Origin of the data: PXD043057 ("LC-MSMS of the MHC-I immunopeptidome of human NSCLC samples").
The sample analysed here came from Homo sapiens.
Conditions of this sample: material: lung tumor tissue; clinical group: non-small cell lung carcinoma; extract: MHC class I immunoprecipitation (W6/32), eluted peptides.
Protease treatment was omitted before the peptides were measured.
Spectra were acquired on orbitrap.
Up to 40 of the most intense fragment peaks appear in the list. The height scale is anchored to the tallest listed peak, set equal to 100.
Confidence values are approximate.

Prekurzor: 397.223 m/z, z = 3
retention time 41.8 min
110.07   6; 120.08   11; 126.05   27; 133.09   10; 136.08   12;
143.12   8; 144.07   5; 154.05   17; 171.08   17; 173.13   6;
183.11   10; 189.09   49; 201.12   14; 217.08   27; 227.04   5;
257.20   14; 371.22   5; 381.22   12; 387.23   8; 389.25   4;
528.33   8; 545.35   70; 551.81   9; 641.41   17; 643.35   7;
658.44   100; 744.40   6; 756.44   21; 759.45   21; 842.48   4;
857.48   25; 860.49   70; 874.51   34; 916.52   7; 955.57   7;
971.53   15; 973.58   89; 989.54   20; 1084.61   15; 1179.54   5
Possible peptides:
  SEVTDLRRTL (55%)
  SELSLDRLRT (45%)
More than one sequence is compatible with the scan.
Ion assignments (top candidate): [(173.13, "internal VT-CO"), (183.11, "internal VT-H2O"), (189.09, "a2"), (201.12, "internal VT"), (217.08, "b2"), (387.23, "y6²⁺"), (389.25, "y3"), (528.33, "y4-NH3"), (545.35, "y4"), (551.81, "y9²⁺"), (641.41, "y5-NH3"), (658.44, "y5"), (756.44, "y6-NH3"), (857.48, "y7-NH3"), (874.51, "y7"), (955.57, "y8-H2O"), (973.58, "y8"), (1084.61, "y9-H2O")]